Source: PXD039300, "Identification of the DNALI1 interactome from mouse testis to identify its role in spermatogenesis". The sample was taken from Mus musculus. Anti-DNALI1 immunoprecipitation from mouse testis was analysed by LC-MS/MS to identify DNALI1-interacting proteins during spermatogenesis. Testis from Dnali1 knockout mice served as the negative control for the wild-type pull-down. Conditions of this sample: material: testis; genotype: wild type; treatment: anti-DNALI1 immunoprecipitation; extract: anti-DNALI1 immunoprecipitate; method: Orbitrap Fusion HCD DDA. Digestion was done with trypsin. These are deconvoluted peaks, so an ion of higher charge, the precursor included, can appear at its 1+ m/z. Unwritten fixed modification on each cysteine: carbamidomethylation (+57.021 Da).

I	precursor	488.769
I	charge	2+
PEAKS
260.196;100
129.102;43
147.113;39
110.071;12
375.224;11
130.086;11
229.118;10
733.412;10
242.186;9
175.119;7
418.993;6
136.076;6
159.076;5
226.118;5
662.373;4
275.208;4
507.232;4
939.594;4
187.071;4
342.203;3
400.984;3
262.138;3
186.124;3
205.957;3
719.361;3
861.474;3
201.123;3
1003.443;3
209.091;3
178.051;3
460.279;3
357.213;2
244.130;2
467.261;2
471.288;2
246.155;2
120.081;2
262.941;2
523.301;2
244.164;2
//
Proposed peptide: DKASLTVDK
Confidence: near certain
Chemical formula: C41H73N11O16 | Bond coverage: 4 of 8 | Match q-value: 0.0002 | Precursor neutral mass: 975.523 Da
Fragment ions: 129.10 is y1-H2O, 147.11 is y1, 130.09 is y1-NH3, 733.41 is y7, 226.12 is b2-H2O, 662.37 is y6, 262.14 is y2, 244.13 is b2